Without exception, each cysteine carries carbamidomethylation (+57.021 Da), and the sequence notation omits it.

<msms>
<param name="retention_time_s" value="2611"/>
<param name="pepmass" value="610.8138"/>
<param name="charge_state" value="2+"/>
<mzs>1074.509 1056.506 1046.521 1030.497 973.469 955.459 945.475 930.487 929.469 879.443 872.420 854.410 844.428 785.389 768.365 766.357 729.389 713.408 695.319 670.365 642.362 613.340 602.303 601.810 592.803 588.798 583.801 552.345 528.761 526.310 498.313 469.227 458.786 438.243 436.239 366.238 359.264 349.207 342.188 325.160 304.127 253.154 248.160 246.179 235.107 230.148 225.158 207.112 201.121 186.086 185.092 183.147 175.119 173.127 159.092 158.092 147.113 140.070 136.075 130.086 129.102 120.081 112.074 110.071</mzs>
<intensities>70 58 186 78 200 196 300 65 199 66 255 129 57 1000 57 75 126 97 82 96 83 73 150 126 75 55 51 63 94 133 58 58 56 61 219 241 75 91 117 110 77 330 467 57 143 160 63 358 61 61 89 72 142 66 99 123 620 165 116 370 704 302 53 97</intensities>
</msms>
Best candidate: NARLASGDSTTK
Certainty: confident, 99%
Mods: none | Chemical formula: C48H85N17O20 | Measured neutral mass: 1219.613 Da | Order taken from the database: N1-A2
What each peak is:
* 147.11 = y1+
* 248.16 = y2+
* 349.21 = y3+
* 436.24 = y4+
* 695.32 = y7+
* 766.36 = y8+
* 879.44 = y9+
* 186.09 = b2+
* 342.19 = b3+
* 526.31 = b5+
* 613.34 = b6+
* 670.37 = b7+
* 785.39 = b8+
* 872.42 = b9+
* 973.47 = b10+
* 1074.51 = b11+
* 129.10 = y1-H2O+
* 130.09 = y1-NH3+
* 230.15 = y2-H2O+
* 325.16 = b3-NH3+
* 438.24 = b4-NH3+
* 768.37 = b8-NH3+
* 854.41 = b9-H2O+
* 955.46 = b10-H2O+
* 1056.51 = b11-H2O+
* 528.76 = b11-H2O++
* 158.09 = a2+
* 498.31 = a5+
* 844.43 = a9+
* 945.48 = a10+
* 1046.52 = a11+
* 601.81 = prec-H2O++
* 602.30 = prec-NH3++

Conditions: Sample conditions: run type: standard. Fragmentation by HCD. The sample consists of synthetic peptides.